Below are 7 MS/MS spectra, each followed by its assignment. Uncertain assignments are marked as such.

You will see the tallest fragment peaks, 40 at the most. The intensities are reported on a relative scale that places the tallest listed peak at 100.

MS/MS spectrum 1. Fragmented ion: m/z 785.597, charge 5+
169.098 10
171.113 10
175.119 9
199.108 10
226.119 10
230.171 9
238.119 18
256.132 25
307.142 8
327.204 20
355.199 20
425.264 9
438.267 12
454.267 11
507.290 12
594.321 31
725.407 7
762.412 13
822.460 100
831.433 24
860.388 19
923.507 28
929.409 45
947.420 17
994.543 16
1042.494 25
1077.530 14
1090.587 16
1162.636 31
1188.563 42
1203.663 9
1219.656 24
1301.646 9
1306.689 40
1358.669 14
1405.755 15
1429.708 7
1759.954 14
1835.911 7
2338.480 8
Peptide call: [TMT6plex]-AHSS[Phospho]PASLQLGAVS[Phospho]PGTLTPTGVVSGPAATPTAQHLR, 35%; or [TMT6plex]-AHS[Phospho]SPASLQLGAVS[Phospho]PGTLTPTGVVSGPAATPTAQHLR, 20%; or [TMT6plex]-AHSS[Phospho]PASLQLGAVSPGTLT[Phospho]PTGVVSGPAATPTAQHLR, 20%; or [TMT6plex]-AHS[Phospho]SPASLQLGAVSPGTLT[Phospho]PTGVVSGPAATPTAQHLR, 10%
Protein match: Transcriptional coactivator YAP1 (YAP1, P46937); Precursor neutral mass: 3922.949 Da
Labelled peaks for the first candidate: PA internal at 169.098, LG internal at 171.113, y1 at 175.119, TP internal at 199.108, GPA internal at 226.119, intact tag at 230.171, PAS-H2O internal at 238.119, PAS internal at 256.132, PTGV internal at 355.199, y3 at 425.264, b2 at 438.267, PTGVV internal at 454.267, b3-H2O at 507.290, b4-H3PO4 at 594.321, y6 at 725.407, b6-H3PO4 at 762.412, y7 at 822.460, b6 at 860.388, y8 at 923.507, b7-H2O at 929.409, b7 at 947.420, y9 at 994.543, b8-H2O at 1042.494, b9-H3PO4 at 1090.587, y11 at 1162.636, b9 at 1188.563, b10-H3PO4 at 1203.663, y12 at 1219.656, b10 at 1301.646, y13 at 1306.689, b11 at 1358.669, y14 at 1405.755, b12 at 1429.708, y18 at 1759.954

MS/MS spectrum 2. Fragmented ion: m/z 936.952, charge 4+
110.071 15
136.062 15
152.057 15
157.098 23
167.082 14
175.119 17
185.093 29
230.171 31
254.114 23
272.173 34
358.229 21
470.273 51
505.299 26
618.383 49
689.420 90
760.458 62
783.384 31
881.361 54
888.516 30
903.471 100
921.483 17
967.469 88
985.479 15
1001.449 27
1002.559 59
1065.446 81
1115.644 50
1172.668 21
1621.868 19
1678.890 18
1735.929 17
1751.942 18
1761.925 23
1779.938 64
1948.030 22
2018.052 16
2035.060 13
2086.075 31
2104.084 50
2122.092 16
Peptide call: [TMT6plex]-QFIAAQNLGPASGHGTPASSPSSSSLPSPM[Oxidation]S[Phospho]PTPR, 98%
Formula: C154[13C]4H252N44[15N]O56PS; Calculated monoisotopic mass: 3743.7817 Da; Protein match: Palladin (PALLD, Q8WX93); Precursor neutral mass: 3743.779 Da; Order not shown by the fragments: P10-H14, P17-A18, P21-L26, P27-S28, P29-S31, P32-T33
Labelled peaks: imm(H) at 110.071, SP-CO internal at 157.098, SP-H2O internal at 167.082, y1 at 175.119, SP internal at 185.093, intact tag at 230.171, y2 at 272.173, b1 at 358.229, y4 at 470.273, b2 at 505.299, b3 at 618.383, b4 at 689.420, b5 at 760.458, y7-H3PO4 at 783.384, y7 at 881.361, b6 at 888.516, y9-H3PO4 at 967.469, y9-CH4SO at 1001.449, b7 at 1002.559, y9 at 1065.446, b8 at 1115.644, b9 at 1172.668, b14 at 1621.868, b15 at 1678.890, a16 at 1751.942, b16-H2O at 1761.925, b16 at 1779.938, b18 at 1948.030, b19-NH3 at 2018.052, b19 at 2035.060, b20-H2O at 2104.084, b20 at 2122.092

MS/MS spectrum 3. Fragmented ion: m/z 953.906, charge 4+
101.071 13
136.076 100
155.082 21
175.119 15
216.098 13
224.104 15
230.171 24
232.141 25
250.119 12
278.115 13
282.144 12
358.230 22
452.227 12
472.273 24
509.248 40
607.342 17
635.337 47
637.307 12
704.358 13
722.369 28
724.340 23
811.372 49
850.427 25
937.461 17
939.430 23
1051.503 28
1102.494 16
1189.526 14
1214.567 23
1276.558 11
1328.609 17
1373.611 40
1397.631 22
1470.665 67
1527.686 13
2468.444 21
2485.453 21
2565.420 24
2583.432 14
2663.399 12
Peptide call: [TMT6plex]-QGGYSQSNYNS[Phospho]PGSGQNYSGPPSSYQSSQGGYGR, 80%; or [TMT6plex]-QGGYSQSNYNSPGSGQNYS[Phospho]GPPSSYQSSQGGYGR, 10%; or [TMT6plex]-QGGYSQSNYNSPGS[Phospho]GQNYSGPPSSYQSSQGGYGR, 10%
Protein match: Interleukin enhancer-binding factor 3 (ILF3, Q12906); Precursor neutral mass: 3811.595 Da
Labelled peaks for the first candidate: imm(Q) at 101.071, imm(Y) at 136.076, PG internal at 155.082, y1 at 175.119, SQ internal at 216.098, intact tag at 230.171, y2 at 232.141, NY-CO internal at 250.119, NY internal at 278.115, PPS internal at 282.144, b1 at 358.230, y4 at 452.227, b3 at 472.273, y5 at 509.248, a4 at 607.342, b4 at 635.337, y6 at 637.307, b5-H2O at 704.358, b5 at 722.369, y7 at 724.340, y8 at 811.372, b6 at 850.427, b7 at 937.461, y9 at 939.430, b8 at 1051.503, y10 at 1102.494, y11 at 1189.526, b9 at 1214.567, y12 at 1276.558, b10 at 1328.609, y13 at 1373.611, b11-H3PO4 at 1397.631, y14 at 1470.665, y15 at 1527.686

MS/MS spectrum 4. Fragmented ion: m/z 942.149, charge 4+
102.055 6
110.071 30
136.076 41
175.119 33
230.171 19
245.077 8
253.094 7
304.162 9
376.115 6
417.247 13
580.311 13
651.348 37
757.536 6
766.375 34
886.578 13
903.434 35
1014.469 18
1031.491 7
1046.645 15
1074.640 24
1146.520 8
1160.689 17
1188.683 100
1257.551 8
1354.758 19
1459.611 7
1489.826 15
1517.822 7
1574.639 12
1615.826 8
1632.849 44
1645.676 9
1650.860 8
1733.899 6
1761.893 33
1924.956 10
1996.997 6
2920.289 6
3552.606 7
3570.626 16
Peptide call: [TMT6plex]-GLK[TMT6plex]EGMNPS[Phospho]YDEYADS[Phospho]DEDQHDAYLER, 95%
Formula: C148[13C]8H233N37[15N]2O63P2S; Calculated monoisotopic mass: 3764.5632 Da; Protein match: FACT complex subunit SSRP1 (SSRP1, Q08945); Precursor neutral mass: 3764.567 Da; Order not shown by the fragments: G1-K3, G5-M6, P8-E18
Labelled peaks: imm(E) at 102.055, imm(H) at 110.071, imm(Y) at 136.076, y1 at 175.119, intact tag at 230.171, DE internal at 245.077, HD internal at 253.094, y2 at 304.162, y3 at 417.247, y4 at 580.311, y5 at 651.348, b3 at 757.536, y6 at 766.375, b4 at 886.578, y7 at 903.434, y8-NH3 at 1014.469, y8 at 1031.491, a6 at 1046.645, b6 at 1074.640, y9 at 1146.520, a7 at 1160.689, b7 at 1188.683, y10-H2O at 1257.551, b9-H3PO4 at 1354.758, y12-H3PO4 at 1459.611, b10-H3PO4 at 1517.822, y13-H3PO4 at 1574.639, b11-H3PO4 at 1632.849, y14-H3PO4 at 1645.676, b12-H3PO4 at 1761.893, b13-H3PO4 at 1924.956

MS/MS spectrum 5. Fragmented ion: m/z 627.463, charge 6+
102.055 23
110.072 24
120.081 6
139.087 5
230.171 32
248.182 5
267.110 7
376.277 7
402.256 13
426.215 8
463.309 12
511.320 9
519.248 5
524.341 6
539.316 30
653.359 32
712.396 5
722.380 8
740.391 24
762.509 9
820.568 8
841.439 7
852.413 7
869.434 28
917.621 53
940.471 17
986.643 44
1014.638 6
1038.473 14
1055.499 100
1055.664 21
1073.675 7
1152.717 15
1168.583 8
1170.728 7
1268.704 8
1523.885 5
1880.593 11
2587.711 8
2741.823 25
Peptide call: [TMT6plex]-TAHNSEADLEES[Phospho]FNEHELEPSS[Phospho]PK[TMT6plex]SK[TMT6plex], 95%; or [TMT6plex]-TAHNSEADLEES[Phospho]FNEHELEPS[Phospho]SPK[TMT6plex]SK[TMT6plex], 5%
Formula: C146[13C]12H248N37[15N]3O61P2; Calculated monoisotopic mass: 3758.7322 Da; Protein match: PHD finger protein 6 (PHF6, Q8IWS0); Precursor neutral mass: 3758.734 Da; Order not shown by the fragments: T1-A2, E10-E19, P20-S22
Labelled peaks for the first candidate: imm(E) at 102.055, imm(H) at 110.072, imm(F) at 120.081, intact tag at 230.171, EH internal at 267.110, y1 at 376.277, b2 at 402.256, b6-H2O++ at 426.215, y2 at 463.309, a3 at 511.320, b8-H2O++ at 519.248, b3 at 539.316, b4 at 653.359, a5 at 712.396, b5-H2O at 722.380, b5 at 740.391, y3 at 820.568, a6 at 841.439, b6-NH3 at 852.413, b6 at 869.434, y4 at 917.621, b7 at 940.471, y5-H3PO4 at 986.643, b8-NH3 at 1038.473, b8 at 1055.499, y6-H3PO4 at 1073.675, b9 at 1168.583, y7-H3PO4 at 1170.728, y7 at 1268.704

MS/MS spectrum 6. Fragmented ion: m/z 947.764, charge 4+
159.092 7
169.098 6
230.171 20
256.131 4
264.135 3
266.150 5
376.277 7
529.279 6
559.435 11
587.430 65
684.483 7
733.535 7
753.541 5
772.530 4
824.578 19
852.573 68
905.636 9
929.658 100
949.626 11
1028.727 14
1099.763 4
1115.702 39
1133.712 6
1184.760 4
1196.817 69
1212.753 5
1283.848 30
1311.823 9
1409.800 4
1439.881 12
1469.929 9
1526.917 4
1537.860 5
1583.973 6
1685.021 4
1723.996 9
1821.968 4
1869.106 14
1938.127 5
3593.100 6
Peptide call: [TMT6plex]-K[TMT6plex]PPAPPS[Phospho]PVQSQS[Phospho]PSTNWSPAVPVK[TMT6plex]K[TMT6plex], 95%
Formula: C155[13C]16H277N37[15N]4O50P2; Calculated monoisotopic mass: 3787.0286 Da; Protein match: Serine/arginine repetitive matrix protein 1 (SRRM1, Q8IYB3); Precursor neutral mass: 3787.027 Da; Order not shown by the fragments: P3-A4, P6-V9, S11-S13, P14-S15, P23-V24
Labelled peaks: imm(W) at 159.092, PA internal at 169.098, intact tag at 230.171, SPA internal at 256.131, PPA internal at 266.150, y1 at 376.277, a1 at 559.435, b1 at 587.430, b2 at 684.483, y2 at 733.535, a3 at 753.541, a4 at 824.578, b4 at 852.573, y4 at 929.658, b5 at 949.626, y5 at 1028.727, y6 at 1099.763, b7-H3PO4 at 1115.702, y7 at 1196.817, b8-H3PO4 at 1212.753, y8 at 1283.848, b9-H3PO4 at 1311.823, b9 at 1409.800, b10-H3PO4 at 1439.881, y9 at 1469.929, b11-H3PO4 at 1526.917, b10 at 1537.860, y10 at 1583.973, y11 at 1685.021, b13-H3PO4 at 1821.968, y13 at 1869.106, y14-H3PO4 at 1938.127

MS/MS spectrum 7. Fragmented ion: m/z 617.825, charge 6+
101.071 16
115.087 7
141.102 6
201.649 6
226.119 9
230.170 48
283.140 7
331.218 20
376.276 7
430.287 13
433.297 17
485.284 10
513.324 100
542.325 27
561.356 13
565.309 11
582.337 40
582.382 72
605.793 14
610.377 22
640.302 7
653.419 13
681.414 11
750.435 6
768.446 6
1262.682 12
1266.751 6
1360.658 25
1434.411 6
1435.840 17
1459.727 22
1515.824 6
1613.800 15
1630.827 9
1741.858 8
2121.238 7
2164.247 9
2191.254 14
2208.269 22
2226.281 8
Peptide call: [TMT6plex]-RSS[Phospho]PSARPPDVPGQQPQAAK[TMT6plex]SPS[Phospho]PVQGK[TMT6plex], 45%; or [TMT6plex]-RSS[Phospho]PSARPPDVPGQQPQAAK[TMT6plex]S[Phospho]PSPVQGK[TMT6plex], 25%; or [TMT6plex]-RS[Phospho]SPSARPPDVPGQQPQAAK[TMT6plex]SPS[Phospho]PVQGK[TMT6plex], 10%; or [TMT6plex]-RS[Phospho]SPSARPPDVPGQQPQAAK[TMT6plex]S[Phospho]PSPVQGK[TMT6plex], 5%
Protein match: E3 ubiquitin-protein ligase ZFP91 (ZFP91, Q96JP5); Precursor neutral mass: 3700.906 Da
Labelled peaks for the first candidate: imm(Q) at 101.071, intact tag at 230.170, PGQ internal at 283.140, y1 at 376.276, y2 at 433.297, b3-H3PO4 at 542.325, y3 at 561.356, b3 at 640.302, b10-H3PO4 at 1262.682, b10 at 1360.658, b11 at 1459.727, b13-H3PO4 at 1515.824, b13 at 1613.800, b14 at 1741.858

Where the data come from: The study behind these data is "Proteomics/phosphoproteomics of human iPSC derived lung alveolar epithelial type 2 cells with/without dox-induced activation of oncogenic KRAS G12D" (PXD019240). Source organism: Homo sapiens. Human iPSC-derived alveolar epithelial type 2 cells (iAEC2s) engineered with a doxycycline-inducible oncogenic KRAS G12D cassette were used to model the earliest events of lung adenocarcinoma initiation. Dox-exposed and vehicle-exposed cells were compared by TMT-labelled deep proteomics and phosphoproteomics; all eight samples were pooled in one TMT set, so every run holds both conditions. Proteolysis was carried out with trypsin. Note that the instrument was Q Exactive HF-X. These are deconvoluted peaks, so an ion of higher charge, the precursor included, can appear at its 1+ m/z.